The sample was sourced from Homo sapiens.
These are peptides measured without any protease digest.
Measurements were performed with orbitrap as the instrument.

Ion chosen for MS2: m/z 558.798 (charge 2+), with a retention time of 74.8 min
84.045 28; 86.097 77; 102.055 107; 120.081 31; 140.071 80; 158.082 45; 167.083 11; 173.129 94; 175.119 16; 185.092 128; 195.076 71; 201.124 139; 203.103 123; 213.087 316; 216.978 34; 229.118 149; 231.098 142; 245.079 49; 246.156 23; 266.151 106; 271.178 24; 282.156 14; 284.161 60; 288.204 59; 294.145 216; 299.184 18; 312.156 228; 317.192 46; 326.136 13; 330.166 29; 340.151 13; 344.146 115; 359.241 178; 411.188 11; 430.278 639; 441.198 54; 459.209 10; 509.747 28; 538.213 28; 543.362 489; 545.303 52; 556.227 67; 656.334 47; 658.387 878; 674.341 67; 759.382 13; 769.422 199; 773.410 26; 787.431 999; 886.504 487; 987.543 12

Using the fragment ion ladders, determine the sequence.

The neutral mass is 1115.581 Da for the 2+ precursor at m/z 558.798.

y series, C-terminal residue first, counted from water plus a proton (19.018):
y2 288.204: +269.186 = a gap consistent with L/I + R
y3 359.241: +71.037 = A
y4 430.278: +71.037 = A
y5 543.362: +113.084 = L/I
y6 658.387: +115.025 = D
y7 787.431: +129.044 = E
y8 886.504: +99.073 = V
y9 987.543: +101.039 = T
From the last y ion up to MH+: 129.05 = E

Stepping through the b ions from the N-terminus, beginning from a proton (1.007):
b2 231.098: +230.091 = a gap consistent with E + T, or M + V
b3 330.166: +99.068 = V
b4 459.209: +129.043 = E

What the steps support is ETVEDLAA{269.186}; they leave the rest open. Mass does not tell L from I, so L stands for either.

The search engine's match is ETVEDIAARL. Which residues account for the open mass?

RL weighs 269.185, for the gap of 269.186.
Whole peptide: calculated 1115.582 Da, measured 1115.581.

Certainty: 0.99
Assignments:
- 84.045: imm E-H2O
- 86.097: imm L/I
- 102.055: a1
- 173.129: internal-TV-CO
- 201.124: internal-TV
- 203.103: a2
- 213.087: b2-H2O
- 229.118: internal-VE
- 231.098: b2
- 245.079: internal-ED
- 271.178: y2-NH3
- 288.204: y2
- 299.184: internal-AAR
- 312.156: b3-H2O
- 326.136: internal-VED-H2O
- 330.166: b3
- 344.146: internal-VED
- 359.241: y3
- 430.278: y4
- 441.198: b4-H2O
- 459.209: b4
- 543.362: y5
- 556.227: b5-H2O
- 658.387: y6
- 769.422: y7-H2O
- 787.431: y7
- 886.504: y8
- 987.543: y9